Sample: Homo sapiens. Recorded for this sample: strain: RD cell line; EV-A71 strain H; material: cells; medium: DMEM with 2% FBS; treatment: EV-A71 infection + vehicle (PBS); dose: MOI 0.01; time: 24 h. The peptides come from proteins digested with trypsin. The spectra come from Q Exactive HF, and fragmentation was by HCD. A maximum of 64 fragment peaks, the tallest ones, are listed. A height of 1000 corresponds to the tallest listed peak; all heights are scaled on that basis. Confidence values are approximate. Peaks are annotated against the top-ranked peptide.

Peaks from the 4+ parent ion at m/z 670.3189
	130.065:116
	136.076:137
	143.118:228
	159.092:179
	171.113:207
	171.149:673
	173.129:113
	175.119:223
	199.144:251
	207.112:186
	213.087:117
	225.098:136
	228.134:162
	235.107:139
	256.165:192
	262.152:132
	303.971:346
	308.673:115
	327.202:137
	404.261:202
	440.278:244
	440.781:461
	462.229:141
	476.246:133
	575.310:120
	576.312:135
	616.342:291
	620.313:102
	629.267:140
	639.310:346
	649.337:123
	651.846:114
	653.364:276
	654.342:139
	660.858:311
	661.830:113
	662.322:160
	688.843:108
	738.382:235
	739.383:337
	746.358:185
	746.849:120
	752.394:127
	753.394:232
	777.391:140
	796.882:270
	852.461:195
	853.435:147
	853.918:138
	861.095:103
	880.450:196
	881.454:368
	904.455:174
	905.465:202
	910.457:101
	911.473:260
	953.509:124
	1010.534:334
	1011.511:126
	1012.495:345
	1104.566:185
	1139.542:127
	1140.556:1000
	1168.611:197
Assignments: 175.119: y1 +R | 404.261: y3 +TK | 616.342: y5 +PN[+0.9840] | 308.673: y5 2+ | 688.843: y11 2+ | 746.358: y12 2+ +D | 796.882: y13 2+ +T | 225.098: b2 +SH | 629.267: b5 +FEQ | 159.092: imm(W)
Shortlist:
#1 SHFEQWGTLTDC[+57.0215]VVMRDPN[+0.9840]TKR [90%]
Modifications: carbamidomethylation on C12 and deamidation on N19 | Calculated mass: 2677.2377 Da | Explained intensity: 14% | Bonds covered: 8 of 21 | Order not shown by the fragments: S1-H2, F3-Q5, W6-L9, C12-D17, P18-N19, T20-K21